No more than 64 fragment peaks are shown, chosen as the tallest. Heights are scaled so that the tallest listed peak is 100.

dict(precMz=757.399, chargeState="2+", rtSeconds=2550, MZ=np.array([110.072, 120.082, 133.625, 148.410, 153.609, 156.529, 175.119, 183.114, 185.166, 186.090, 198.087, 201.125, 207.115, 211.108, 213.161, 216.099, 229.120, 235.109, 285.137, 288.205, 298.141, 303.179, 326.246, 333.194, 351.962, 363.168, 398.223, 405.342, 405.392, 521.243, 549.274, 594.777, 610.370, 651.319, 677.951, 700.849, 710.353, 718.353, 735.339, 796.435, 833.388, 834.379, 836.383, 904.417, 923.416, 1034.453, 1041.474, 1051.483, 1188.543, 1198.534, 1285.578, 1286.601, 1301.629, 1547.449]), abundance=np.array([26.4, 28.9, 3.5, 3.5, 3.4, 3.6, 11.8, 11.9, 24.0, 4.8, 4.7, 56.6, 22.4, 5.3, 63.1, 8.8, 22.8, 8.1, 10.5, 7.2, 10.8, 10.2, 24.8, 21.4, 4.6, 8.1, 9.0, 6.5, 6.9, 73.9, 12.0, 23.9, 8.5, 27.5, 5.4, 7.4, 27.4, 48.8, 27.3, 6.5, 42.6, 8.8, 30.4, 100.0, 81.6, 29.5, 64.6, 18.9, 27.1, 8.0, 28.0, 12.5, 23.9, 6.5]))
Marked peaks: 175.119 y1 | 303.179 y2 | 718.353 y6 | 833.388 y7 | 904.417 y8 | 1041.474 y9 | 521.243 y9^2+ | 1188.543 y10 | 594.777 y10^2+ | 1301.629 y11 | 651.319 y11^2+ | 700.849 y12^2+ | 213.161 b2 | 326.246 b3 | 610.370 b5 | 796.435 b7 | 185.166 a2 | 186.090 internal-GQ | 285.137 internal-FH | 398.223 internal-LFH | 110.072 imm H | 120.082 imm F
Interpretation: LVLFHADGQTEQR - 99%
Modifications: none | Monoisotopic mass: 1512.7685 Da | Backbone bonds with an ion: 9 of 12 | Protein: N-acetylglucosamine-1-phosphodiester alpha-N-acetylglucosaminidase (NAGPA, Q9UK23) | Taxon: Homo sapiens | Measured neutral mass: 1512.783 Da | Order taken from the database: G8-E11

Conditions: Sample source (organism): Homo sapiens. Spectra were acquired by HCD fragmentation.